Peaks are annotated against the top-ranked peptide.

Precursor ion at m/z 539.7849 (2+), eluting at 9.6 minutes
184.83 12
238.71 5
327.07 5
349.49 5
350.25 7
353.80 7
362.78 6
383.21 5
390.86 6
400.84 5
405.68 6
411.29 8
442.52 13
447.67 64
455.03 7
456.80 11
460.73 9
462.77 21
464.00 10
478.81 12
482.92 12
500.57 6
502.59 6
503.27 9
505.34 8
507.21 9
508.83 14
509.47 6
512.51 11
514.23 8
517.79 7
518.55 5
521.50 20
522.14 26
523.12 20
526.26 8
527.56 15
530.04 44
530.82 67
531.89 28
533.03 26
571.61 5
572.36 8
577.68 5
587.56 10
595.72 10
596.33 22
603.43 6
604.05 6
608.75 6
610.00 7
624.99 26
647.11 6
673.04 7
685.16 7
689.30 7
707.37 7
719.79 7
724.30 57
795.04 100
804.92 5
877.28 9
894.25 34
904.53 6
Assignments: [(795.04, "y7"), (530.82, "parent-H2O^2+"), (447.67, "y8^2+"), (724.30, "y6"), (894.25, "y8"), (508.83, "y4"), (482.92, "b5 or y9^2+"), (184.83, "b2"), (455.03, "a5"), (327.07, "a4")]
Interpretation: LAVAQSNTM(+15.99)K (98%)
Modifications: oxidation on M9; Chemical formula: C44H79N13O16S; Calculated mass: 1077.5488 Da; Bonds covered: 4 of 9; Order not shown by the fragments: L1-A2, Q5-S6, N7-K10

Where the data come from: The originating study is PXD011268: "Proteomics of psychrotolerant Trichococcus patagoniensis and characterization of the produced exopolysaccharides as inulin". The sample is from Trichococcus patagoniensis. Recorded for this sample: strain: DSM 18806T; material: cells; treatment: growth at 0 °C; extract: French press lysate, in-gel tryptic digest; fraction: gel slice c. Digestion was done with trypsin. The peptide ions were fragmented by CID; the mass spectrometer was LTQ Orbitrap. Fragments were measured at unit resolution, so match them within 0.5 m/z.